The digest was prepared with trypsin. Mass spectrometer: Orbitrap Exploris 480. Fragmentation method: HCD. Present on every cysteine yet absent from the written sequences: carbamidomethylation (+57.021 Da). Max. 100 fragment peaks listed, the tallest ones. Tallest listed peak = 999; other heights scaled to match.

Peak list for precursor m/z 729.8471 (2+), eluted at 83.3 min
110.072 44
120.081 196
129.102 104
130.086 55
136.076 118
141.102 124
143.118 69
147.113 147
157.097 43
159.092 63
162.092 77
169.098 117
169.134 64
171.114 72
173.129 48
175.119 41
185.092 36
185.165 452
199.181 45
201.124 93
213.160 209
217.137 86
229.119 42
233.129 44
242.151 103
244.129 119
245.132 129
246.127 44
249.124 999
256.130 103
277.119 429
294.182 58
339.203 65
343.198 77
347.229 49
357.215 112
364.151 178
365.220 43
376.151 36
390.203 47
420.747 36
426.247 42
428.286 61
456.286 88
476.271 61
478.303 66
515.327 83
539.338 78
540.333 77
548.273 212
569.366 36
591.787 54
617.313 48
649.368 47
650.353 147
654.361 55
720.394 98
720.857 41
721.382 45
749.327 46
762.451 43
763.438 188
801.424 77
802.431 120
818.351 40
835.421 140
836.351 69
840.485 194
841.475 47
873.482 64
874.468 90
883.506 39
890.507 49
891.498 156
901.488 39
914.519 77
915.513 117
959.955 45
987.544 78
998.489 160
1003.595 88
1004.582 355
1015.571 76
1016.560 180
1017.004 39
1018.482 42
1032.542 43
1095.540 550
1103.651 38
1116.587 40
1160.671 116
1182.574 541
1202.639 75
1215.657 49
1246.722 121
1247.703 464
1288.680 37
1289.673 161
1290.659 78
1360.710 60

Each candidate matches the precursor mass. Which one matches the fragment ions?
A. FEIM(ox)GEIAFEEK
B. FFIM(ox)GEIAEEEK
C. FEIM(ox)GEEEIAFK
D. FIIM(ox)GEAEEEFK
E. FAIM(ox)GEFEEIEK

C.

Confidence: 0.99
Marked peaks: y1 = 147.113 | y2 = 294.182 | y3 = 365.220 | y4 = 478.303 | y10 = 1182.574 | y10++ = 591.787 | b2 = 277.119 | b3 = 390.203 | y1-H2O = 129.102 | y1-NH3 = 130.086 | a2 = 249.124 | imm. F = 120.081